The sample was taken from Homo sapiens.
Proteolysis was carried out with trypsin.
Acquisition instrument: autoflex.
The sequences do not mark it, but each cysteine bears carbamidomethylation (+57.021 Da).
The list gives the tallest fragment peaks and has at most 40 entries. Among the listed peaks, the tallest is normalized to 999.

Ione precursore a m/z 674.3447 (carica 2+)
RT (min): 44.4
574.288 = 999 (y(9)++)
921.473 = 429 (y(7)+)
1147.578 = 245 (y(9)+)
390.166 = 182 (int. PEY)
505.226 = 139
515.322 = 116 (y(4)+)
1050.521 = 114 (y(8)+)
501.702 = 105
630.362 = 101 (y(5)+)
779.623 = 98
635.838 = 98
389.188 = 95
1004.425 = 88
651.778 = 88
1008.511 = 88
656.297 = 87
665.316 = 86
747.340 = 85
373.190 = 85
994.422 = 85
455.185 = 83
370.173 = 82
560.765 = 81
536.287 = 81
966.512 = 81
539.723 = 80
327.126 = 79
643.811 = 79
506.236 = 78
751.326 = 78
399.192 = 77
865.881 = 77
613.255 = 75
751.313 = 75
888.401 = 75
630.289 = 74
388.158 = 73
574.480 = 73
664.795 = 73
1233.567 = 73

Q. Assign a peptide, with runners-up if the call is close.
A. SIPEYQDINLR (prob. 0.99)